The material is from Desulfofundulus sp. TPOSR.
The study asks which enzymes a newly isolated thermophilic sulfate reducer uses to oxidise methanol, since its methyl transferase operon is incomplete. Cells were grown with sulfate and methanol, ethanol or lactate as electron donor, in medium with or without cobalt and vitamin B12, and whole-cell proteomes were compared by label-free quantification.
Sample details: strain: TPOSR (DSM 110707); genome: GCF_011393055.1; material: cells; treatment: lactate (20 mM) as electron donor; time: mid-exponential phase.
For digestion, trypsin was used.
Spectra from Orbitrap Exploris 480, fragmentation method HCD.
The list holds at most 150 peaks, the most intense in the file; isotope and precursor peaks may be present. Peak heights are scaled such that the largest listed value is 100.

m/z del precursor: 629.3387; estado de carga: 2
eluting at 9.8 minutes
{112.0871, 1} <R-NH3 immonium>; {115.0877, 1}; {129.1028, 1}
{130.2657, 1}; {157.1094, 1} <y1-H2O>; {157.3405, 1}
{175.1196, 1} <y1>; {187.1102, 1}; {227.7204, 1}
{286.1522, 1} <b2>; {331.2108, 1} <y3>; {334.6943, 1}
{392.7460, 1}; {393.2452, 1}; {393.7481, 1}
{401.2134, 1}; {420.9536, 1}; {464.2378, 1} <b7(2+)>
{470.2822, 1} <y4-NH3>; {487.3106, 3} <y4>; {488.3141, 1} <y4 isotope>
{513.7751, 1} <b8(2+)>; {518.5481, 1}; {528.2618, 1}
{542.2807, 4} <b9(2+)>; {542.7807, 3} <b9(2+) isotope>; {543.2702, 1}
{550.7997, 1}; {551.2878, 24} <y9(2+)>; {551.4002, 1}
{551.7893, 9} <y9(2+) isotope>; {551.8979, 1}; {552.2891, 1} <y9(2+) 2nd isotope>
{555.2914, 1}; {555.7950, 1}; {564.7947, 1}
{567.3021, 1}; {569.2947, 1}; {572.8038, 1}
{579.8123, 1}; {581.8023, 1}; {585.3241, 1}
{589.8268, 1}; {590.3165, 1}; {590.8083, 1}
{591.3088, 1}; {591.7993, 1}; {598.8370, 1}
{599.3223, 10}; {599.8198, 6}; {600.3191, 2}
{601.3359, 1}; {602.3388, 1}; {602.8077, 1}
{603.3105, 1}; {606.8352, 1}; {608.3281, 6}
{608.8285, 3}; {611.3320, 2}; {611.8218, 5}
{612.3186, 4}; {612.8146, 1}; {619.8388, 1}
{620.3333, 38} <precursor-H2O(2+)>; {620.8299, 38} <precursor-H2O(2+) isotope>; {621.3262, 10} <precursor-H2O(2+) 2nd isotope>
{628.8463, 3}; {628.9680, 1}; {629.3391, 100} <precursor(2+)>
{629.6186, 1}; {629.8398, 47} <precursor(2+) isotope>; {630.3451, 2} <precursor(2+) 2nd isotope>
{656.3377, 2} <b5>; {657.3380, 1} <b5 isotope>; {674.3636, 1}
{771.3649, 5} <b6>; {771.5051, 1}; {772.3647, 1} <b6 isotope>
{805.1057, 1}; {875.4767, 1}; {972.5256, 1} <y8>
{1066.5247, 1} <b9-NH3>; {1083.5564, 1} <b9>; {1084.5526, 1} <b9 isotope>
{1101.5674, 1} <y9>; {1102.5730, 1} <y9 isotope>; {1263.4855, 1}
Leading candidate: REQLEDRVGR (confident, 99%)
Modified residues: none; Calculated mass: 1256.6585 Da; Share of listed intensity explained: 83%; Precursor neutral mass: 1256.663 Da